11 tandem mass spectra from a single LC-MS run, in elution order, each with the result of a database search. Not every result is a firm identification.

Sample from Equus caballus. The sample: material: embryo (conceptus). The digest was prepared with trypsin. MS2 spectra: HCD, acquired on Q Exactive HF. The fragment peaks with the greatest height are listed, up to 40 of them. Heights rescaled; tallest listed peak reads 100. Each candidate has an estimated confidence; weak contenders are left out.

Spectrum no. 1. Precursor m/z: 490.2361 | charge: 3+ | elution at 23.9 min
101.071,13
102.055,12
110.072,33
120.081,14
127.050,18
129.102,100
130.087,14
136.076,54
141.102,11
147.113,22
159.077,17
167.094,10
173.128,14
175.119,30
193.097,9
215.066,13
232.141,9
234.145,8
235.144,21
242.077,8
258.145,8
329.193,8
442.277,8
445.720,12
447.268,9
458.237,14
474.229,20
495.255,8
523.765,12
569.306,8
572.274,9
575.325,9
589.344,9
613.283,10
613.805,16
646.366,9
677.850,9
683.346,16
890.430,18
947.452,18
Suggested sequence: AFHNEAQVNPE(cam)R, probability 40%
Labelled peaks: 101.071 (imm. Q), 102.055 (imm. E), 110.072 (imm. H), 120.081 (imm. F), 175.119 (y1), 458.237 (y3), 572.274 (y4)

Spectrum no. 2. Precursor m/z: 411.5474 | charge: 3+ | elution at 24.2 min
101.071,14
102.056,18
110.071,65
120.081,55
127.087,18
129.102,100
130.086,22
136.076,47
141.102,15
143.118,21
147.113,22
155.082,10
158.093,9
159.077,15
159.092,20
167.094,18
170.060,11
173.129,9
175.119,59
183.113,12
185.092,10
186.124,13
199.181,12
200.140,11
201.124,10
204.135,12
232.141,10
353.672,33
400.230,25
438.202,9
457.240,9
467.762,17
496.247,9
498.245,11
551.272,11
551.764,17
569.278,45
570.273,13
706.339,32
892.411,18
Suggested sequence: IQVWHAEH(cam)R, probability 40%; IQVWHAE(cam)HR, probability 35%
Labelled peaks, taking the likeliest candidate: 101.071 (imm. Q), 102.056 (imm. E), 110.071 (imm. H), 158.093 (y1-NH3), 159.092 (imm. W), 175.119 (y1), 353.672 (y5 2+), 438.202 (y6-NH3 2+), 496.247 (y7 2+), 498.245 (y3), 551.272 (y4-H2O), 551.764 (y8-NH3 2+), 569.278 (y4), 706.339 (y5), 892.411 (y6)

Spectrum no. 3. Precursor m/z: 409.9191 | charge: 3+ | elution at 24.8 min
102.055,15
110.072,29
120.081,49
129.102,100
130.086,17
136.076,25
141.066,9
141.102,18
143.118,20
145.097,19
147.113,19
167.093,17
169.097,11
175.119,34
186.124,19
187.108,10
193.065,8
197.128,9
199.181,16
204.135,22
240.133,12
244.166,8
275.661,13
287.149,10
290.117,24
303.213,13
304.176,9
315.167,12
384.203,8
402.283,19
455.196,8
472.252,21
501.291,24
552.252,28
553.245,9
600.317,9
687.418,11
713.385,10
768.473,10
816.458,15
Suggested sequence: LIK(cam)EGDIVKR, probability 55%; (cam)-LIKEGDIVKR, probability 15%
Labelled peaks, taking the likeliest candidate: 102.055 (imm. E), 175.119 (y1), 199.181 (a2), 303.213 (y2), 402.283 (y3), 501.291 (y8 2+), 687.418 (y6), 713.385 (b6), 816.458 (y7)

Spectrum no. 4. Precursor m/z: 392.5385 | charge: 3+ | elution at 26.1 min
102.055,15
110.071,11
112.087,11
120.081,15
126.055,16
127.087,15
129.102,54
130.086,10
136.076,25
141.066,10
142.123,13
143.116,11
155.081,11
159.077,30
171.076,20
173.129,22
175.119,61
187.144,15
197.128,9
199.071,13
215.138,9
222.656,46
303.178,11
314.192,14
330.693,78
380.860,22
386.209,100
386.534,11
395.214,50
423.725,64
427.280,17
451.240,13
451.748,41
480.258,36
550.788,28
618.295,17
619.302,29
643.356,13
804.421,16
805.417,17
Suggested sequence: ESIE(cam)SEIRR, probability 70%
Labelled peaks: 102.055 (a1), 112.087 (imm. R-NH3), 175.119 (y1), 199.071 (b2-H2O), 222.656 (y3 2+), 314.192 (y2-NH3), 330.693 (y5 2+), 386.534 (parent-H2O 3+), 423.725 (y6 2+), 427.280 (y3-NH3), 643.356 (y5-NH3)

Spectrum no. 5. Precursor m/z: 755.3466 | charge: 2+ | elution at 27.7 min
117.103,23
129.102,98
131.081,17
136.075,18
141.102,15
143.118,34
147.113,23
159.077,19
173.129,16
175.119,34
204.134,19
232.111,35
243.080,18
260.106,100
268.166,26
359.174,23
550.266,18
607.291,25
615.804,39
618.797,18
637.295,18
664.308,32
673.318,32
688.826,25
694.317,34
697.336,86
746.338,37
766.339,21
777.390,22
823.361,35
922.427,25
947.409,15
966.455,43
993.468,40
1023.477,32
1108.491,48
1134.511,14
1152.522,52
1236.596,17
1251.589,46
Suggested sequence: (cam)-TDKDSEISC(cam)LER, probability 55%; TD(cam)KDSEISC(cam)LER, probability 30%
Labelled peaks, taking the likeliest candidate: 131.081 (a1), 159.077 (b1), 175.119 (y1), 618.797 (y10 2+), 664.308 (y5), 746.338 (parent-H2O 2+), 777.390 (y6), 993.468 (y8), 1108.491 (y9), 1236.596 (y10)

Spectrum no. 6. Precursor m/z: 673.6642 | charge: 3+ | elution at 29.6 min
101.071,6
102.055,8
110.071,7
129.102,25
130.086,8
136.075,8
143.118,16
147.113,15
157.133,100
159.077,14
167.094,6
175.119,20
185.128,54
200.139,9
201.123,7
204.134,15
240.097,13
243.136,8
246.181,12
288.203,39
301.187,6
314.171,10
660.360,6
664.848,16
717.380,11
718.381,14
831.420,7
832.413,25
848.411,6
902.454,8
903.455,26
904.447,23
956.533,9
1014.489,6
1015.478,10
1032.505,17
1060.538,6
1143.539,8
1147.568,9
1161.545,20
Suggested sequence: AIGSASEGAQSSLQEVYH(cam)K, probability 25%; AIGSASEGAQSSLQE(cam)VYHK, probability 15%
Labelled peaks, taking the likeliest candidate: 101.071 (imm. Q), 102.055 (imm. E), 110.071 (imm. H), 129.102 (y1-H2O), 130.086 (y1-NH3), 136.075 (imm. Y), 147.113 (y1), 157.133 (a2), 185.128 (b2), 1060.538 (y8), 1147.568 (y9)

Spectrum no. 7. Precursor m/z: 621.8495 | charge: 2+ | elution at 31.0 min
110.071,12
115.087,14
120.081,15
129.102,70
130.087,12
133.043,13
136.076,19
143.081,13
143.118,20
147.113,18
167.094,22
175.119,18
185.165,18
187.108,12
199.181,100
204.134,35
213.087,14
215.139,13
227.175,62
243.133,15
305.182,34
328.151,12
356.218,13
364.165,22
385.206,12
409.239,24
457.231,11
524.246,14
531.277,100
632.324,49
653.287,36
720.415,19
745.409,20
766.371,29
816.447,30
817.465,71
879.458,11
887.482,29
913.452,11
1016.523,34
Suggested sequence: LLEAAITPE(cam)TK, probability 40%; LLEAAITPETK(cam), probability 10%
Labelled peaks, taking the likeliest candidate: 115.087 (internal-AA-CO), 129.102 (y1-H2O), 130.087 (y1-NH3), 143.081 (internal-AA), 147.113 (y1), 199.181 (a2), 215.139 (internal-IT), 227.175 (b2), 243.133 (internal-LE), 356.218 (b3), 385.206 (internal-LEAA), 531.277 (y4), 632.324 (y5), 745.409 (y6), 816.447 (y7), 887.482 (y8), 1016.523 (y9)

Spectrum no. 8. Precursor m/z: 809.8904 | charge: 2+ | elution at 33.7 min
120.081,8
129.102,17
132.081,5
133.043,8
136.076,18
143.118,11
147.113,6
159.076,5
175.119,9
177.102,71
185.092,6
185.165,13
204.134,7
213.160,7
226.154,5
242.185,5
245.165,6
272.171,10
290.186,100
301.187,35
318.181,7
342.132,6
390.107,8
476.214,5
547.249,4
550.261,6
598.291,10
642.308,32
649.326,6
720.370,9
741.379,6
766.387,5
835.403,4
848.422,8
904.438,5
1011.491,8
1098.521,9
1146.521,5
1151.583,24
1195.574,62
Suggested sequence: VLC(cam)GGDLYVPED(cam)PK, probability 15%; VLC(cam)GGDLYVPE(cam)DPK, probability 15%
Labelled peaks, taking the likeliest candidate: 129.102 (y1-H2O), 133.043 (imm. C(cam)), 136.076 (imm. Y), 147.113 (y1), 185.165 (a2), 213.160 (b2), 226.154 (y2-H2O), 642.308 (y5), 741.379 (y6), 904.438 (y7)

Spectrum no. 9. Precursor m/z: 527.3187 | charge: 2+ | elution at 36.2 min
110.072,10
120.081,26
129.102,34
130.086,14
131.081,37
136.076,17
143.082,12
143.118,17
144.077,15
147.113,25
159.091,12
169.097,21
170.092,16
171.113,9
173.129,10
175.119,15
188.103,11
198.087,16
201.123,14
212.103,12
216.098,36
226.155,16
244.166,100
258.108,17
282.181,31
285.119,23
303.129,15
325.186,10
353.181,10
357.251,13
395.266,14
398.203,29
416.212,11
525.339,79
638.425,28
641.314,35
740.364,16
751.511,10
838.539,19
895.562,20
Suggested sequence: (cam)-TGSLLPALPK, probability 85%
Molecular formula: C48H84N12O14 | Monoisotopic mass: 1052.6230 Da | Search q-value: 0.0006 | Taxon: Equus caballus
Labelled peaks: 129.102 (y1-H2O), 130.086 (y1-NH3), 131.081 (a1), 147.113 (y1), 169.097 (internal-PA), 173.129 (internal-SL-CO), 188.103 (a2), 198.087 (b2-H2O), 201.123 (internal-SL), 216.098 (b2), 226.155 (y2-H2O), 244.166 (y2), 282.181 (internal-LPA), 285.119 (b3-H2O), 303.129 (b3), 357.251 (y3), 395.266 (internal-LLPA), 398.203 (b4-H2O), 416.212 (b4), 525.339 (y5), 638.425 (y6), 751.511 (y7), 838.539 (y8), 895.562 (y9)

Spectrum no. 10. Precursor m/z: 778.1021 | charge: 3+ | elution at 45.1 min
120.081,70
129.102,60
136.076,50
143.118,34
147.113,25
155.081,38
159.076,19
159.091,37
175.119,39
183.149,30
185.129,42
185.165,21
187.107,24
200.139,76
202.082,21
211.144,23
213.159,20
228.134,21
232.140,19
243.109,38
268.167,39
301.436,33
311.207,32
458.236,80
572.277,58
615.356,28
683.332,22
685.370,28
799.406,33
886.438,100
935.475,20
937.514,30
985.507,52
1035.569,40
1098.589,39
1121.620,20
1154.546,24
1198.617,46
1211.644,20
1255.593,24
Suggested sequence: IALPGLAGAGNSVLLVSNLNPE(cam)R, probability 40%
Labelled peaks: 175.119 (y1), 185.129 (b2), 243.109 (internal-AGN), 268.167 (internal-LPG), 458.236 (y3), 572.277 (y4), 685.370 (y5), 799.406 (y6), 886.438 (y7), 985.507 (y8), 1098.589 (y9)

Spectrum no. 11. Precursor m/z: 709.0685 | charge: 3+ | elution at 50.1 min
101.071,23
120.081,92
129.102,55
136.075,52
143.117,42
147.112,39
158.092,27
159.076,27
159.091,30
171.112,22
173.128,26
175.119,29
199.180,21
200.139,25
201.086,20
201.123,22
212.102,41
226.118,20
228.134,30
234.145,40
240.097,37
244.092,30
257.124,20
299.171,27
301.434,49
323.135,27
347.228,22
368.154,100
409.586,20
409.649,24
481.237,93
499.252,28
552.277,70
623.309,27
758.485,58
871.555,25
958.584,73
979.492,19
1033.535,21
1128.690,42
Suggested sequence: E(cam)AQLAAENLGISLANLLLSK, probability 35%
Labelled peaks: 101.071 (imm. Q), 129.102 (y1-H2O), 143.117 (internal-LG-CO), 147.112 (y1), 159.076 (a1), 171.112 (internal-LG), 173.128 (internal-IS-CO), 200.139 (internal-NL-CO), 201.086 (internal-AE), 201.123 (internal-IS), 228.134 (internal-NL), 234.145 (y2), 240.097 (b2-H2O), 244.092 (internal-EN), 299.171 (internal-LAN), 347.228 (y3), 368.154 (b3-H2O), 481.237 (b4-H2O), 499.252 (b4), 552.277 (b5-H2O), 623.309 (b6-H2O), 758.485 (y7), 871.555 (y8), 958.584 (y9), 979.492 (b9-H2O), 1128.690 (y11)